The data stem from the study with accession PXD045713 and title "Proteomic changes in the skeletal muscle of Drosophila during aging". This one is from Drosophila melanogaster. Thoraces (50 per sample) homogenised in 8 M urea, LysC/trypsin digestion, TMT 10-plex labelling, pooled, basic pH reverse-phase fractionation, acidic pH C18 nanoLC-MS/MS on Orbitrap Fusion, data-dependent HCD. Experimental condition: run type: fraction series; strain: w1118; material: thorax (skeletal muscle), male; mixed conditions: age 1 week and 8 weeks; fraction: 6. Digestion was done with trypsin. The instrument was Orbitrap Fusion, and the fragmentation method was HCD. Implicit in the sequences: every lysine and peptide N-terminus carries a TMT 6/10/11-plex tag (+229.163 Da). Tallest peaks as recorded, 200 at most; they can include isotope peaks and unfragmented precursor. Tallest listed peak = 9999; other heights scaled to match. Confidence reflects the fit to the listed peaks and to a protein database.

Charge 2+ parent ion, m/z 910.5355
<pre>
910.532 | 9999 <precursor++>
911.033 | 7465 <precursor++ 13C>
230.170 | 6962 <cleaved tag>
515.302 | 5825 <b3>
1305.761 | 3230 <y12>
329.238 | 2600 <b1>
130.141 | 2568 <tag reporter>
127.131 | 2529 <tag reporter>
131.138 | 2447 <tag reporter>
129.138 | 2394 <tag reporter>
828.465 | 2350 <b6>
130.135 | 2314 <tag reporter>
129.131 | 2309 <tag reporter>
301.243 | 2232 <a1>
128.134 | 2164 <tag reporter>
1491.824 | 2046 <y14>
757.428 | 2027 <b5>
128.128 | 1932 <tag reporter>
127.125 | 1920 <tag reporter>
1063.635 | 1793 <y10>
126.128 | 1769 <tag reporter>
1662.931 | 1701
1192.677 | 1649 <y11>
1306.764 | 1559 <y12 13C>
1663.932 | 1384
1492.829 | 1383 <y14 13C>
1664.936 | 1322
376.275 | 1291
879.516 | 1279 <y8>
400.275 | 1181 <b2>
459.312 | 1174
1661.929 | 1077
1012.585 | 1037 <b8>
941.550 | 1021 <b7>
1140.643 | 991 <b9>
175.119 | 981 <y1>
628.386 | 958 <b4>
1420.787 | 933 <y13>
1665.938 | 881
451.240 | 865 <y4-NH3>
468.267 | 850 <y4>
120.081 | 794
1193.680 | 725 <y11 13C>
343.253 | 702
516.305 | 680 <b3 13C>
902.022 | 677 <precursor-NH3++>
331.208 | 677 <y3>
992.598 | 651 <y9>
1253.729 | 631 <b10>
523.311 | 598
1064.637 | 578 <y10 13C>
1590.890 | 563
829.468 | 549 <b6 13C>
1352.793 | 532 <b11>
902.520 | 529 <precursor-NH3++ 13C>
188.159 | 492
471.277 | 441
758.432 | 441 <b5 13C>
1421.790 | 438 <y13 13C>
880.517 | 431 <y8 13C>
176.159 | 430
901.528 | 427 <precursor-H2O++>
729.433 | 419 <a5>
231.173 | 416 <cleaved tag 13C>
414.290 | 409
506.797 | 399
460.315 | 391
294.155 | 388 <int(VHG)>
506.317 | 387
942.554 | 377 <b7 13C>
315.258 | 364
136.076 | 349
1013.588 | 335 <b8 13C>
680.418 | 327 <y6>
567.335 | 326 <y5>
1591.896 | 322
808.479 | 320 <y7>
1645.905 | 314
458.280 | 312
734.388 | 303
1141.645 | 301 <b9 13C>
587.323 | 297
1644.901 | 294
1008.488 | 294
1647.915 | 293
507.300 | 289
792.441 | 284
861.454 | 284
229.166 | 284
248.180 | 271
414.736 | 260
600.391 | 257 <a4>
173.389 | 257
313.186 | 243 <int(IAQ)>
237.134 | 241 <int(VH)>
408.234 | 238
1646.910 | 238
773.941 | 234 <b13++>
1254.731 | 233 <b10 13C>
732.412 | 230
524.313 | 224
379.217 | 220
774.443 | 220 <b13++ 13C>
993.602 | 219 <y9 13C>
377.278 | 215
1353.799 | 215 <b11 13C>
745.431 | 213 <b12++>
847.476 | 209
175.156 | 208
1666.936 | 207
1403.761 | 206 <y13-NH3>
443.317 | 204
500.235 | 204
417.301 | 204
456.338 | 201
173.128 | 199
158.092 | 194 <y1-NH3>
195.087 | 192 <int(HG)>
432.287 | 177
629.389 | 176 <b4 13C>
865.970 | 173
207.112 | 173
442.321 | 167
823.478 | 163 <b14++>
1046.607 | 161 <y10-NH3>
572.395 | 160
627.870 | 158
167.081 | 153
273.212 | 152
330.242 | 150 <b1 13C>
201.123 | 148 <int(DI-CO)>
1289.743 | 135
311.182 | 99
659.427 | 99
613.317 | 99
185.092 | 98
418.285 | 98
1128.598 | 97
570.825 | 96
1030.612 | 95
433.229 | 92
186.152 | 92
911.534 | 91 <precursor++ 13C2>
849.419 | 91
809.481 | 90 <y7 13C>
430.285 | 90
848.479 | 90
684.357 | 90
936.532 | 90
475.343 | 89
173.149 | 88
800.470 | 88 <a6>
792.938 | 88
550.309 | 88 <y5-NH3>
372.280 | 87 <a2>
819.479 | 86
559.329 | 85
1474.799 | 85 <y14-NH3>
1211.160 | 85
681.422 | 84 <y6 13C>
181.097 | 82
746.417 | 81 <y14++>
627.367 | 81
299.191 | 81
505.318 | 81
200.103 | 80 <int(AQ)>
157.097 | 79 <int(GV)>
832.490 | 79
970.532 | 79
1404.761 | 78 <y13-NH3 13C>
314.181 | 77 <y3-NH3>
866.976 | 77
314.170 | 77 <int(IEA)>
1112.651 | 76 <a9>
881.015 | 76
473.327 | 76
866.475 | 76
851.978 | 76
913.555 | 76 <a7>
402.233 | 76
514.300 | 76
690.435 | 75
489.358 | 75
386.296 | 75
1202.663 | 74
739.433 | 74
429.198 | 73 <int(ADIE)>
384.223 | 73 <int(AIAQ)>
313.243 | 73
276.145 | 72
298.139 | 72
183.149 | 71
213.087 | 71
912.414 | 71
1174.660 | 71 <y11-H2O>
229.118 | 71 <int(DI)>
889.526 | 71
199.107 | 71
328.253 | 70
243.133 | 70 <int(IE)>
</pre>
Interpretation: VADIEAIAQLVHGVR
Confidence: secure, 99%
Chemical formula: C78[13C]4H139N22[15N]O23 | Theoretical neutral mass: 1819.0519 Da | Precursor error: +2.5 ppm | Intensity explained: 78% | Bond coverage: 14 of 14 | Organism: Drosophila melanogaster | Measured neutral mass: 1819.056 Da | Order taken from the database: none